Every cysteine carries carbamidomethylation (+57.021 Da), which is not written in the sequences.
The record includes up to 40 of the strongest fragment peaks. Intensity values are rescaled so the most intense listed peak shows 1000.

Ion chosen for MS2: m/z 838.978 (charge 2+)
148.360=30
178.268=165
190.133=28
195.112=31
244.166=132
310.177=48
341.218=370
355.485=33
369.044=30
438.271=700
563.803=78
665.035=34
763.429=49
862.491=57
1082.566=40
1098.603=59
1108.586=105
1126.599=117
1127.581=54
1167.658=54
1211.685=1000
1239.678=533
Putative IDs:
1) GRPK[Formyl]APQVYTIPPPK: very weak
Observed mass: 1675.941 Da
Peaks accounted for: {"195.112": "internal PP", "244.166": "y2", "341.218": "y3", "438.271": "y4", "563.803": "b10^2+", "862.491": "b8", "1098.603": "a10", "1108.586": "b10-18", "1126.599": "b10", "1211.685": "a11", "1239.678": "b11"}

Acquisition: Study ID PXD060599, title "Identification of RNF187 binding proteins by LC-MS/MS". The sample was sourced from Homo sapiens. Conditions of this sample: strain: human spermatogonial stem cell line; material: cell lysate immunoprecipitate; treatment: GFP control (anti-Flag IP); genotype: GFP control plasmid; medium: DMEM/F-12 with 10% FBS; extract: anti-Flag immunoprecipitation, in-gel tryptic digest. For digestion, trypsin was used. The measurements were made on Orbitrap Fusion Lumos. Processing: isotope clusters collapsed and converted to charge 1; other peaks left as measured.